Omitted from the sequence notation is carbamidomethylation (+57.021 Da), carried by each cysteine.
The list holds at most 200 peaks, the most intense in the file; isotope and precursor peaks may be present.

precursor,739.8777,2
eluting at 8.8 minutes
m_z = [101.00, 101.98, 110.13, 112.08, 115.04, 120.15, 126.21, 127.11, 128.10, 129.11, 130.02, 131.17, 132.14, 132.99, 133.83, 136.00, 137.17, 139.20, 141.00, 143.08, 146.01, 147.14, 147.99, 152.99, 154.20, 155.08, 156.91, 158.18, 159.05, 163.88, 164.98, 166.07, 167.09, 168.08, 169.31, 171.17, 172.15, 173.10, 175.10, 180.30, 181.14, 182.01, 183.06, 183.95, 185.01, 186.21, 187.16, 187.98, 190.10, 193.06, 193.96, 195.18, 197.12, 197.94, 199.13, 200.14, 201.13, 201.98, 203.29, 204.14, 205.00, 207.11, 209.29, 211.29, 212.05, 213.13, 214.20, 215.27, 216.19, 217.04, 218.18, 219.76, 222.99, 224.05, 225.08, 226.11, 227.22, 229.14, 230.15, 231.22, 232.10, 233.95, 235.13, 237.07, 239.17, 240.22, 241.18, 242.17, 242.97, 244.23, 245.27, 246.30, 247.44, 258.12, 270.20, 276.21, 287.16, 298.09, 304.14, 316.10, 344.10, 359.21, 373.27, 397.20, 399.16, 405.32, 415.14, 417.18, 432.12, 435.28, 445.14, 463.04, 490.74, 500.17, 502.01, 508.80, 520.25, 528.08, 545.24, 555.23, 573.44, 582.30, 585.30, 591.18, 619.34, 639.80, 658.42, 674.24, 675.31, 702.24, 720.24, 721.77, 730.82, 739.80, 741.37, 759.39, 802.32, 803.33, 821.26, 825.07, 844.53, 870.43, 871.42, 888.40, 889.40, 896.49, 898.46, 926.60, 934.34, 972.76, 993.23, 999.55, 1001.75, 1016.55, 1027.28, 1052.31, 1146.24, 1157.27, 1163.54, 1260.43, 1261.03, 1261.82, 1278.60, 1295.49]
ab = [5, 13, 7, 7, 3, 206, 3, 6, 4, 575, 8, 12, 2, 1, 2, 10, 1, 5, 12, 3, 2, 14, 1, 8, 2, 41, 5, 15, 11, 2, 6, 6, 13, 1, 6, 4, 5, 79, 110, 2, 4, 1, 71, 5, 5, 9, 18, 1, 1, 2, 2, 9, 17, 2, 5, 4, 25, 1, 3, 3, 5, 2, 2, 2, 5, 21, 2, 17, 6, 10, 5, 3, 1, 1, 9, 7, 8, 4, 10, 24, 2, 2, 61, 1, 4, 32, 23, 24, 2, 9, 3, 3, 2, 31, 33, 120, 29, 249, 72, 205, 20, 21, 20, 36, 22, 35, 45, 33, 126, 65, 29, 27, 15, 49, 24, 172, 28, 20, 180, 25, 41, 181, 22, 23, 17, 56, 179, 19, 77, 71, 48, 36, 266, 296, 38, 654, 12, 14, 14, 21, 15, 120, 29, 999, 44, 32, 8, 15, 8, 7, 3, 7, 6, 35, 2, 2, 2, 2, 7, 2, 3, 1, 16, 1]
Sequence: EADFKETLLQER
Posterior probability: 99%
Other contenders: none close
Chemical formula: C64H103N17O23
Calculated mass: 1477.7413 Da
Intensity explained: 64%
Precursor neutral mass: 1477.741 Da
Order not shown by the fragments: none
Matched peaks: immonium F at 120.15, a2 at 173.10, y1 at 175.10, b2-H2O at 183.06, b2 at 201.13, y2-NH3 at 287.16, b3-H2O at 298.09, y2 at 304.14, b3 at 316.10, y3-NH3 at 415.14, y3 at 432.12, a4 at 435.28, b4-H2O at 445.14, b4 at 463.04, y8++ at 508.80, y4 at 545.24, y9++ at 582.30, b5 at 591.18, y10++ at 639.80, y5 at 658.42, y11++ at 675.31, b6-H2O at 702.24, b6 at 720.24, precursor-H2O++ at 730.82, y6 at 759.39, y7-H2O at 870.43, y7 at 888.40, y7 M+1 at 889.40, y8 at 1016.55

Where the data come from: Enzyme used for proteolysis: trypsin. The instrument used was Orbitrap Fusion Lumos. Fragment m/z values are accurate only to about 0.5.